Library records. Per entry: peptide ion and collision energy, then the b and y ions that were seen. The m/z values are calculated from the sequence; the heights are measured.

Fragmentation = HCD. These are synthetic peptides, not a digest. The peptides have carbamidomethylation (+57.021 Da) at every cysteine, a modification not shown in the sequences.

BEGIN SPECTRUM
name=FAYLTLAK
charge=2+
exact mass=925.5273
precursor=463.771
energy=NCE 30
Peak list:
147.113 = 14% <y1>
218.150 = 13% <y2>
219.113 = 40% <b2>
331.234 = 13% <y3>
354.718 = 3% <y6++>
382.176 = 6% <b3>
432.282 = 31% <y4>
545.366 = 31% <y5>
708.429 = 100% <y6>
779.466 = 51% <y7>
END SPECTRUM

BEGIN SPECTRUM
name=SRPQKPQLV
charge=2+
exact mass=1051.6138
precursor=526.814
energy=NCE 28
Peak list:
118.086 = 2% <y1>
231.170 = 15% <y2>
244.140 = 49% <b2>
347.703 = 7% <b6++>
359.229 = 2% <y3>
405.248 = 5% <y7++>
411.733 = 15% <b7++>
456.282 = 49% <y4>
468.275 = 100% <b8++>
469.252 = 26% <b4>
584.377 = 6% <y5>
597.347 = 82% <b5>
694.399 = 5% <b6>
809.488 = 34% <y7>
822.458 = 21% <b7>
END SPECTRUM

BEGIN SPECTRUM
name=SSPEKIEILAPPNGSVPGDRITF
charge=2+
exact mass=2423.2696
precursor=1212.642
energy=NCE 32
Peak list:
401.167 = 4% <b4>
536.319 = 14% <y4>
642.346 = 14% <b6>
771.388 = 15% <b7>
805.420 = 22% <y7>
884.472 = 14% <b8>
997.556 = 10% <b9>
1068.594 = 20% <b10>
1259.638 = 10% <y12>
1356.691 = 100% <y13>
1427.728 = 26% <y14>
1540.812 = 19% <y15>
1653.896 = 5% <y16>
1782.938 = 8% <y17>
END SPECTRUM